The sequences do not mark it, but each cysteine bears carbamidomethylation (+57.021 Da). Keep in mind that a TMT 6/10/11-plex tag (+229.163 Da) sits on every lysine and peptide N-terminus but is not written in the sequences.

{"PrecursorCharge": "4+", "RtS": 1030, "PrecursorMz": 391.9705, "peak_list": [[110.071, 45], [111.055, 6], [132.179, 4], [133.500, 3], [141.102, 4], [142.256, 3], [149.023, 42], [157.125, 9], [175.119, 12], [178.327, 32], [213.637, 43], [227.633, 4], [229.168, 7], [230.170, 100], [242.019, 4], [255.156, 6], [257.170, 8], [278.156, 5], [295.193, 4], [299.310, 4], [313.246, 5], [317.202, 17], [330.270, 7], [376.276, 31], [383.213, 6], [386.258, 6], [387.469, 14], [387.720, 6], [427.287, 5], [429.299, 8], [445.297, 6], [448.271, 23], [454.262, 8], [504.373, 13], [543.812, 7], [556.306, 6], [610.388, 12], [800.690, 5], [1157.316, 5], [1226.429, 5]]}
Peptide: SHTDERPHK
Probability correct: 99%
Other contenders: -
Mods: only the fixed ones | Intensity explained: 52% | Backbone bonds with an ion: 7 of 8 | Protein: Transcriptional repressor CTCF (CTCF, P49711) | Organism: Homo sapiens | Observed mass: 1563.853 Da
Interpreted peaks:
- y1, 376.276
- y2++, 257.170
- y3, 610.388
- y5++, 448.271
- y7++, 556.306
- b1, 317.202
- b2, 454.262
- b2++, 227.633
- b3++, 278.156
- parent-H2O++++, 387.469
- immonium H, 110.071
- tag ion, 230.170
- parent-H2O++++ isotope, 387.720

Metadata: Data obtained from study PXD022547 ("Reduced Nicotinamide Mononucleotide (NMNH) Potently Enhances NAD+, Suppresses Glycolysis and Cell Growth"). Origin (species): Homo sapiens. Enzymatic digestion was performed using trypsin. Instrument and fragmentation method: Orbitrap Fusion Lumos, HCD.